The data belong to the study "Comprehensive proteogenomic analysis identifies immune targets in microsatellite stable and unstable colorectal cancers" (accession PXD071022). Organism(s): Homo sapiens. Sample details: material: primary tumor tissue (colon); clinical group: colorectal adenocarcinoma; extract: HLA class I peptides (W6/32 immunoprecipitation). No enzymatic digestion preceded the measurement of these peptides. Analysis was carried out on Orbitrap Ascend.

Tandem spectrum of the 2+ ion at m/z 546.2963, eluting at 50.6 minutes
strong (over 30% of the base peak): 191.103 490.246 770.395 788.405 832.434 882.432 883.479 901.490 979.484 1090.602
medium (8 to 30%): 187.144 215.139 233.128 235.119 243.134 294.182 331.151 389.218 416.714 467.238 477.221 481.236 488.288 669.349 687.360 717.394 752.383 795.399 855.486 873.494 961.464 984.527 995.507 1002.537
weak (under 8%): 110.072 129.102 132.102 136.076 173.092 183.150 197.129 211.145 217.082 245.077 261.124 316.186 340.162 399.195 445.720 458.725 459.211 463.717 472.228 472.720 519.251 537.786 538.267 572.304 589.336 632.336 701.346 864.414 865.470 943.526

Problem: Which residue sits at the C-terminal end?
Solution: The residue is alanine (A).

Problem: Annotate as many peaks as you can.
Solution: 191.103 -> y2 +TA, 235.119 -> b2 +HP, 477.221 -> b4 +NQ, 687.360 -> b6 +PL, 788.405 -> b7 +T, 901.490 -> b8 +I, 1002.537 -> b9 +T, 173.092 -> y2-H2O, 331.151 -> b3-H2O, 459.211 -> b4-H2O, 669.349 -> b6-H2O, 770.395 -> b7-H2O, 883.479 -> b8-H2O, 984.527 -> b9-H2O, 873.494 -> a8, 537.786 -> p-NH3++, 183.150 -> internal PL-CO, 187.144 -> internal LT-CO, 197.129 -> internal LT-H2O, 211.145 -> internal PL, 215.139 -> internal LT, 316.186 -> internal TIT, 340.162 -> internal PNQ, 110.072 -> H immonium

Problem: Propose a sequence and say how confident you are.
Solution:
1. HPNQPLTITA: 0.99
Probable co-eluting peptide: PYKVTQDEL (2+, m/z 546.78): 132.102 -> y1, 261.124 -> b2, 389.218 -> b3, 488.288 -> b4, 589.336 -> b5, 717.394 -> b6, 961.464 -> b8, 995.507 -> y8